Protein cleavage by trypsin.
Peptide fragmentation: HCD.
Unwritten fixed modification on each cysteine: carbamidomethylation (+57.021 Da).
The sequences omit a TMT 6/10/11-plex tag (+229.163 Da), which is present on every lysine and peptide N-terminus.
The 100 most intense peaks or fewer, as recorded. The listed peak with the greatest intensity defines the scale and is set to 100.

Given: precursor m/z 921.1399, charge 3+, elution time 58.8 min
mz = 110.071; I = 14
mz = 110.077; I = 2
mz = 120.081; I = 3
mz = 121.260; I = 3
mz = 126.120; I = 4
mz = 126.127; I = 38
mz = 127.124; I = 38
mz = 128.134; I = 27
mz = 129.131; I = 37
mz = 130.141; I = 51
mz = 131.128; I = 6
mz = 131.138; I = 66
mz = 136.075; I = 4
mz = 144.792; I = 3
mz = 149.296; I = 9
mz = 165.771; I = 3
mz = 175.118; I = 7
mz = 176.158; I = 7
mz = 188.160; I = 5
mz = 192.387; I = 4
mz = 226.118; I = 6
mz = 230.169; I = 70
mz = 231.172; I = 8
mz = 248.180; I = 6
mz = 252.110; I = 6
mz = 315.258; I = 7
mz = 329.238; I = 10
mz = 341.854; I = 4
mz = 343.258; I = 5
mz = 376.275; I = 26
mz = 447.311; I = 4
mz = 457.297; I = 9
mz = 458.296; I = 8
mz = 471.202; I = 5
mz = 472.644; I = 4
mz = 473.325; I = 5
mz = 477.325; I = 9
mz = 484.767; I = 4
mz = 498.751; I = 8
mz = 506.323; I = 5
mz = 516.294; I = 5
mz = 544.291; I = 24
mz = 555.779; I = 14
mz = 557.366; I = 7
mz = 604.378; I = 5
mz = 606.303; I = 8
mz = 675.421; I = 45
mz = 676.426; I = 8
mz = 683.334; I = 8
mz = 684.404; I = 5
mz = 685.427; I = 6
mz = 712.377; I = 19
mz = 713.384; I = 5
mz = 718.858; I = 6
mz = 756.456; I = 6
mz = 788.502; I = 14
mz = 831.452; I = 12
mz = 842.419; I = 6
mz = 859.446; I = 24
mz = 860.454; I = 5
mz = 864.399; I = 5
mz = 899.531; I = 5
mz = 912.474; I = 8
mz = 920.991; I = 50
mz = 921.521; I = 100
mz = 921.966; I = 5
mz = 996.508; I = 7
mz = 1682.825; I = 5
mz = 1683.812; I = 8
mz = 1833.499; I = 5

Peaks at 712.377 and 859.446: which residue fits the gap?
The gap equals 147.069 and corresponds to phenylalanine (F), which has a residue mass of 147.068.

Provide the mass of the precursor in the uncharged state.
The neutral mass is 2760.398 Da, from (m/z − 1.00728) × 3.

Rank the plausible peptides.
EGQPAFHNTPGAMNYELPTTK
Estimated confidence: confident, 99%

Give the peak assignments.
H immonium 110.071 | F immonium 120.081 | tag reporter 126.120 | tag reporter 126.127 | tag reporter 127.124 | tag reporter 128.134 | tag reporter 129.131 | tag reporter 130.141 | tag reporter 131.138 | Y immonium 136.075 | int. QP 226.118 | intact tag 230.169 | intact tag iso1 231.172 | int. HN 252.110 | y(1) 376.275 | int. PGAMN 471.202 | y(2) 477.325 | a(3) 516.294 | b(3) 544.291 | b(8) 2+ 555.779 | b(9) 2+ 606.303 | y(4) 675.421 | y(4) iso1 676.426 | b(11) 2+ 683.334 | b(5) 712.377 | b(5) iso1 713.384 | b(12) 2+ 718.858 | y(5) 788.502 | a(6) 831.452 | b(6)-NH3 842.419 | b(6) 859.446 | b(6) iso1 860.454 | y(6)-H2O 899.531 | b(7) 996.508

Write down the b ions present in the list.
b3, b5, b6, b7, b8, b9, b11 and b12.

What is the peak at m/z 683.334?
The signal at m/z 683.334 corresponds to b(11) 2+, namely the first 11 residues (EGQPAFHNTPG), charge 2+.

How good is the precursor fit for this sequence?
The theoretical value, m/z 921.1388, yields a relative error of +1.1 ppm.

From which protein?
Prominin-1 (Prom1, O54990, Mus musculus), residues 20 to 40.